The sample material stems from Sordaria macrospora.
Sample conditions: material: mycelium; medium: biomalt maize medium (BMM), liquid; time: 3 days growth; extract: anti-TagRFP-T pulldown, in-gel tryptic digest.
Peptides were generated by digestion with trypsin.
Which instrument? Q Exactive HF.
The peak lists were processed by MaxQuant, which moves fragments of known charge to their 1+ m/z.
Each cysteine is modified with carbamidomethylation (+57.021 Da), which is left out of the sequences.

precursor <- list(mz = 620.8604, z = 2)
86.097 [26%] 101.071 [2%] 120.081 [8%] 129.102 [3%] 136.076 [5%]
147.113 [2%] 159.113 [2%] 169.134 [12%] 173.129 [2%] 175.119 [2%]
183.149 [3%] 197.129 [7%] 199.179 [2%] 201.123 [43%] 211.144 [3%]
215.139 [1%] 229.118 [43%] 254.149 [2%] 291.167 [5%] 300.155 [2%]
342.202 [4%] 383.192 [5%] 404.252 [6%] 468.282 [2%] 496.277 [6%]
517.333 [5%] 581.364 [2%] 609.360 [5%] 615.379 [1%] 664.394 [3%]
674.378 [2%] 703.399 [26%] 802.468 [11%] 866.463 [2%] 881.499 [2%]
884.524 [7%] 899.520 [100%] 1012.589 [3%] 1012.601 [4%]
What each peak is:
y1 +K: 147.113
y3 +GS: 291.167
y4 +I: 404.252
y5 +L: 517.333
y7 +GE: 703.399
y8 +V: 802.468
y9 +P: 899.520
y10 +L: 1012.601
b2 +DL: 229.118
b3 +L: 342.202
y1-H2O: 129.102
a2: 201.123
int. PV-CO: 169.134
int. LP-CO: 183.149
int. PV: 197.129
int. LP: 211.144
int. PVG: 254.149
int. GEL: 300.155
int. PVGE: 383.192
int. PVGEL: 496.277
int. PVGELI: 609.360
Imm-L/I: 86.097
Ranking:
1) DLLPVGELIGSK, 0.99
Modified residues: none | Monoisotopic mass: 1239.7075 Da | Bond coverage: 8 of 11 | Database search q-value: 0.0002 | Source protein: H+/nucleoside cotransporter (SMACR_03600, A0A8S9A7L5) | Measured neutral mass: 1239.706 Da | Order not shown by the fragments: D1-L2, G6-E7, G10-S11